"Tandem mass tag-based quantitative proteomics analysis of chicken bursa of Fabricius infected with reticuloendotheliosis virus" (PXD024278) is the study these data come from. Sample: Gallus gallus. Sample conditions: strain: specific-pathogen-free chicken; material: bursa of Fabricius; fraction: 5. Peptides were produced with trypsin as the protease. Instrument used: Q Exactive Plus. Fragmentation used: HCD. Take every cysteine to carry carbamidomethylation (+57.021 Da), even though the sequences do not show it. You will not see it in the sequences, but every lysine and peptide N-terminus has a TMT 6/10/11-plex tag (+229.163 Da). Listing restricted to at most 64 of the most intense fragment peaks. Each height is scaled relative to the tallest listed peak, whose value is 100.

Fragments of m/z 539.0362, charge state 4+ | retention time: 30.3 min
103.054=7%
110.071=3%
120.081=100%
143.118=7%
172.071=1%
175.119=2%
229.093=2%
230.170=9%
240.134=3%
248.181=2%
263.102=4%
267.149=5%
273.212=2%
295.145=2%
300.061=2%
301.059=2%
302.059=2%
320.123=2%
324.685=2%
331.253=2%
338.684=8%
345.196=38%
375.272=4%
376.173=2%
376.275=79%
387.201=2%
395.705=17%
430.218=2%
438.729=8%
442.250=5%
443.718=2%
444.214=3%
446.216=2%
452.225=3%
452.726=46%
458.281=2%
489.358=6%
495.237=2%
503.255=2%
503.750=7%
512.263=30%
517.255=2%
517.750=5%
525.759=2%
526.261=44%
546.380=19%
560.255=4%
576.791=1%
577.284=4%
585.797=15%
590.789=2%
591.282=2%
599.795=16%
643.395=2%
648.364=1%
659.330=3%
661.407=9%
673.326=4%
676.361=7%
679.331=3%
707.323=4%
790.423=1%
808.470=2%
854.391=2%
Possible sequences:
1) DPPHNNFFFFDGIK | very high, 99%
Modified residues: only the fixed ones; Elemental formula: C98[13C]8H147N21[15N]2O25; Monoisotopic mass: 2152.1148 Da; Error: +0.4 ppm; Cleavages seen: 12 of 13; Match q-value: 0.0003; Taxon: Gallus gallus; Precursor neutral mass: 2152.116 Da; Residues the ladder does not order: P3-H4
Marked peaks:
| m/z | ion |
|---|---|
| 110.071 | immonium H |
| 120.081 | immonium F |
| 229.093 | internal NN |
| 230.170 | intact tag |
| 263.102 | internal FD |
| 267.149 | internal FF-CO |
| 295.145 | internal FF |
| 320.123 | internal FDG |
| 338.684 | b4²⁺ |
| 345.196 | b1 |
| 376.275 | y1 |
| 395.705 | b5²⁺ |
| 442.250 | b2 |
| 443.718 | b6-H2O²⁺ |
| 444.214 | b6-NH3²⁺ |
| 446.216 | internal PPHN |
| 452.726 | b6²⁺ |
| 489.358 | y2 |
| 517.255 | b7-H2O²⁺ |
| 517.750 | b7-NH3²⁺ |
| 526.261 | b7²⁺ |
| 546.380 | y3 |
| 560.255 | internal PPHNN |
| 590.789 | b8-H2O²⁺ |
| 591.282 | b8-NH3²⁺ |
| 599.795 | b8²⁺ |
| 643.395 | y4-H2O |
| 648.364 | a4 |
| 661.407 | y4 |
| 673.326 | b9²⁺ |
| 676.361 | b4 |
| 707.323 | internal PPHNNF |
| 808.470 | y5 |